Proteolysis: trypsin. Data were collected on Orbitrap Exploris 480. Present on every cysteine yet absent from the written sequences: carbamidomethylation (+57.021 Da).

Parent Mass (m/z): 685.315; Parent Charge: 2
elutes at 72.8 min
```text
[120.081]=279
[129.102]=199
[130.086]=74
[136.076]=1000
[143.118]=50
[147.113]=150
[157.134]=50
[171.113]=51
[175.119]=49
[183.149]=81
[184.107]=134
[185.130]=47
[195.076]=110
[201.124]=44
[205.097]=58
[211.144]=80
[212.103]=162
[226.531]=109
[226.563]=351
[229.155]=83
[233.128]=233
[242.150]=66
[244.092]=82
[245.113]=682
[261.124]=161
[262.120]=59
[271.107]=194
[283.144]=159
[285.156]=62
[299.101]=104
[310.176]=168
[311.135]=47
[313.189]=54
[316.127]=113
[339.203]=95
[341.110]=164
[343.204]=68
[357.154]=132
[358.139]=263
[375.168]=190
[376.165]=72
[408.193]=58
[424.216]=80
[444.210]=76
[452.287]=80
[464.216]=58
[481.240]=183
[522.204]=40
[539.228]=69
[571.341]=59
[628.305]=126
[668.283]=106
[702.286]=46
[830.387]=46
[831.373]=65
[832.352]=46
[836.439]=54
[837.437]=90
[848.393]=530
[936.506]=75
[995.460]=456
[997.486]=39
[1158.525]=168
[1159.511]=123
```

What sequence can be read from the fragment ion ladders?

Neutral precursor mass: 1368.615 Da, from m/z 685.315 at charge 2+.

The y series goes from the C-terminus, and its starting value is water plus a proton (19.018):
y1 147.113: +128.095 = K
y2 310.176: +163.063 = Y
y3 424.216: +114.040 = N
y4 481.240: +57.024 = G
y5 628.305: +147.065 = F
y7 848.393: +220.088 = a gap (could be G + Y, in either order)
y8 995.460: +147.067 = F
y9 1158.525: +163.065 = Y
Delta mass, final y ion to intact peptide (MH+): 211.10 = a gap (could be N + P, in either order)

Start at 1.007 (a proton) and follow the b series from the N-terminus:
b2 212.103: +211.096 = a gap (could be N + P, in either order)
b3 375.168: +163.065 = Y

Combined: (211.096 Da)YF(220.088 Da)FGNYK. These steps give only the mass of each gap.

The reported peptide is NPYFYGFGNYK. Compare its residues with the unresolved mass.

NP accounts for the 211.096 gap (calc. 211.096).
YG accounts for the 220.088 gap (calc. 220.085).
Total: 1368.614 Da calculated, 1368.615 Da from the precursor.

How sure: 99%
Peak annotations:
120.081  F immonium
129.102  y1-H2O
130.086  y1-NH3
136.076  Y immonium
147.113  y1
184.107  a2
195.076  b2-NH3
205.097  internal GF
212.103  b2
233.128  internal PY-CO
261.124  internal PY
262.120  internal GFG
310.176  y2
357.154  b3-H2O
358.139  b3-NH3
375.168  b3
408.193  internal PYF
424.216  y3
464.216  y4-NH3
481.240  y4
628.305  y5
831.373  y7-NH3
848.393  y7
995.460  y8
1158.525  y9